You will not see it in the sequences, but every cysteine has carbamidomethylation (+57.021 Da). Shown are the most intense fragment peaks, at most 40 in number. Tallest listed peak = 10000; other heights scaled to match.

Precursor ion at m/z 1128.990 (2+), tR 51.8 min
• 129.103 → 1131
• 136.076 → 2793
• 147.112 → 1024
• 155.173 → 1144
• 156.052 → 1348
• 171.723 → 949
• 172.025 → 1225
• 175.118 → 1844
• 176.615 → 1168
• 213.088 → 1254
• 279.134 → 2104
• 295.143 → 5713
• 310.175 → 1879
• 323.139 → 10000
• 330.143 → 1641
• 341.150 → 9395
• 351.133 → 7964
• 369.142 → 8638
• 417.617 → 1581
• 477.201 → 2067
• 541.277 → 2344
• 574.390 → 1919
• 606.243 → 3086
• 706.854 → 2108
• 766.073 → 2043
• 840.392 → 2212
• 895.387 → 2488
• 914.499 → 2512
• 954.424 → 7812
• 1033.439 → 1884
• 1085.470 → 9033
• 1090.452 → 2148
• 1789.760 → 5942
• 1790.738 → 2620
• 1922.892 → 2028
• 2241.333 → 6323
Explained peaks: 341.150: a2, 1085.470: y9, 369.142: b2, 351.133: b2-H2O, 954.424: y8, 1789.760: y15, 606.243: internal PSYEE, 136.076: imm(Y), 895.387: y15++, 840.392: y7, 175.118: y1
Sequence: (ac)-YYVPSYEEVMNTNYSEAR
Reliability: 90%
Not ruled out: none close
Modifications: acetylation on the N-terminus | Molecular formula: C100H141N23O35S | Bond coverage: 6 of 17 | Protein: Transmembrane protein 51 (TMEM51, Q9NW97) | Residues: 129-146 | Measured neutral mass: 2255.965 Da | Residues the ladder does not order: Y1-Y2, P4-V9, T12-A17

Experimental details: Organism of origin: Homo sapiens. Peptides were generated by digestion with trypsin. Fragmentation technique: HCD.